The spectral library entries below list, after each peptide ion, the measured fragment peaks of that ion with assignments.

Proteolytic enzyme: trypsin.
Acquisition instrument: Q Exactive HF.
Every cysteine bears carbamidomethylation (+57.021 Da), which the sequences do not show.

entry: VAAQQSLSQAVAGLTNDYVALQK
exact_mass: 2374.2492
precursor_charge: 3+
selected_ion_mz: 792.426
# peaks
171.112: 377 = b2
173.129: 100 = internal-SL-CO
175.119: 102
185.129: 168 = internal-AL
201.124: 124 = internal-SL
216.097: 197 = internal-QS
228.136: 106 = internal-VAG
242.151: 182 = b3
257.160: 114 = y2-H2O
258.143: 195 = y2-NH3
275.170: 128 = y2
296.159: 100
313.183: 111
349.698: 105
370.207: 101 = b4
384.208: 119
388.253: 179 = y3
448.231: 114
457.237: 126 = internal-QQSL
459.292: 801 = y4
492.760: 722
558.363: 141 = y5
569.290: 110
698.377: 361 = b7
721.420: 367 = y6
780.310: 152
785.419: 152 = b8
836.445: 197 = y7
879.382: 112
885.462: 127
913.471: 353 = b9
950.496: 635 = y8
966.470: 134
984.507: 999 = b10
1051.540: 900 = y9
1128.517: 123
1142.661: 341
1146.613: 135 = y10-H2O
1164.613: 153 = y10
1204.627: 182 = y11-NH3
1221.652: 845 = y11
1292.691: 667 = y12
Probability: 99%